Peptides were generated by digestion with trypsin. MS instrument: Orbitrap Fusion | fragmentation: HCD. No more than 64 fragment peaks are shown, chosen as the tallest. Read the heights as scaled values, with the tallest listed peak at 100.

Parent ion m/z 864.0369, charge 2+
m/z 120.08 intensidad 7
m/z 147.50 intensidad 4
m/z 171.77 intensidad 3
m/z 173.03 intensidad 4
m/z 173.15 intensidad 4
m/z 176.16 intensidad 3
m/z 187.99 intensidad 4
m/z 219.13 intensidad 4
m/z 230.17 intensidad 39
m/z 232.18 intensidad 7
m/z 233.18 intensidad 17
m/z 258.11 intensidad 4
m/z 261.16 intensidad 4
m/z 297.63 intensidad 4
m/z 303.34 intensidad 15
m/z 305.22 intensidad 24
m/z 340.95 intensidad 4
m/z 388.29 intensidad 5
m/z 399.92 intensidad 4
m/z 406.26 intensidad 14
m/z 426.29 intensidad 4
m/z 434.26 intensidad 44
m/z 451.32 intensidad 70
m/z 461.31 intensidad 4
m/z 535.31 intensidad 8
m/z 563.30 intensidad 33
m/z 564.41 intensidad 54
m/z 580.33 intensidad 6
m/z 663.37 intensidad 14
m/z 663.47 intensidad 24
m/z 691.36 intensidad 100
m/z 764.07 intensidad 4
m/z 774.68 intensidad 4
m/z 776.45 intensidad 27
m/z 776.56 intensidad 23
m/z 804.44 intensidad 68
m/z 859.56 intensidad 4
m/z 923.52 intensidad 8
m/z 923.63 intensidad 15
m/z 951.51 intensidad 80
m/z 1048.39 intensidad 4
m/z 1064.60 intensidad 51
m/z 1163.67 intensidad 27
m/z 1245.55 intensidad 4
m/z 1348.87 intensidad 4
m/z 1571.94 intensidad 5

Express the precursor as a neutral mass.
1726.059 Da, calculated as (m/z − 1.00728) × 2.

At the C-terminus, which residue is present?
K = lysine.

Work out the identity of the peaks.
451.32 -> y1; 564.41 -> y2; 663.47 -> y3; 776.56 -> y4; 923.63 -> y5; 434.26 -> b1; 563.30 -> b2; 691.36 -> b3; 804.44 -> b4; 951.51 -> b5; 1064.60 -> b6; 1163.67 -> b7; 406.26 -> a1; 535.31 -> a2; 663.37 -> a3; 776.45 -> a4; 923.52 -> a5; 258.11 -> int EQ; 261.16 -> int IF; 120.08 -> immonium F; 305.22 -> tag ion

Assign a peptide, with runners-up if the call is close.
(tmtpro)-EEQIFLVLK(tmtpro)
How sure: 0.99

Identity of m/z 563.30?
The ion b2 accounts for m/z 563.30: the first 2 residues (EE), charge 1+.

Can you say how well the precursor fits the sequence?
The computed m/z is 864.0336; the error is therefore +3.8 ppm.

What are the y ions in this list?
y1, y2, y3, y4 and y5.